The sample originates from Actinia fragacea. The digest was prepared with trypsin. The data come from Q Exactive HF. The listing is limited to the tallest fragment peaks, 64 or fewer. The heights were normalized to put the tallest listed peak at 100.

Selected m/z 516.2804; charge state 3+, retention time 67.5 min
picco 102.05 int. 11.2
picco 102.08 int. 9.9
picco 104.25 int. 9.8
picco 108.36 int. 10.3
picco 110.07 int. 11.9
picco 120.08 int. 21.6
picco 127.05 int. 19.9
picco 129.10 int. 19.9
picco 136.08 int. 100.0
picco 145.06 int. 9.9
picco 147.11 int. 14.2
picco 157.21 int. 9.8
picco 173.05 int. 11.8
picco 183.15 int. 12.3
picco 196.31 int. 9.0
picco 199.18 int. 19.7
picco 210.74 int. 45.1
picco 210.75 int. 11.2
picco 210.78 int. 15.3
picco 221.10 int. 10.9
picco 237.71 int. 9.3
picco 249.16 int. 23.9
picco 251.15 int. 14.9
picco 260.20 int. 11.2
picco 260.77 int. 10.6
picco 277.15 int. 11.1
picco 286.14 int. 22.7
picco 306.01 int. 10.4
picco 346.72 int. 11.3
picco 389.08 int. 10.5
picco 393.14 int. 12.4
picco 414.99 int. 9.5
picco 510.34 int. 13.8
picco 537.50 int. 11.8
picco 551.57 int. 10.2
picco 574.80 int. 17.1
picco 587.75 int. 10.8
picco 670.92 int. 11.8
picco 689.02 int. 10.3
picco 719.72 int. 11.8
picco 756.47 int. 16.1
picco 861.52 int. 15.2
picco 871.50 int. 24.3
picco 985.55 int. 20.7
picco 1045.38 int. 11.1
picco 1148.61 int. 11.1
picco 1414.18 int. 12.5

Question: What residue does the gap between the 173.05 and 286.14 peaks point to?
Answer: The peaks are 113.09 apart, matching leucine or isoleucine (L/I) with residue mass 113.08.

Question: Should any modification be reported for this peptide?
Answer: Nope.

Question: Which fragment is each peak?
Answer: y1 +K 147.11, y2 +I 260.20, y4 +HL 510.34, y6 +FV 756.47, y7 +D 871.50, y8 +N 985.55, y9 +Y 1148.61, y9^2 574.80, b2 +GD 173.05, b3 +I 286.14, y1-18 129.10, a2 145.06, internal-LY-28 249.16, internal-HL 251.15, internal-LY 277.15, internal-YND 393.14, immonium H 110.07, immonium F 120.08, immonium Y 136.08

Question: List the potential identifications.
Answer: GDILYNDFVHLIK
Conf.: high

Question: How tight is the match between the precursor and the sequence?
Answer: Taking 516.2803 as the calculated m/z, the error equals +0.2 ppm.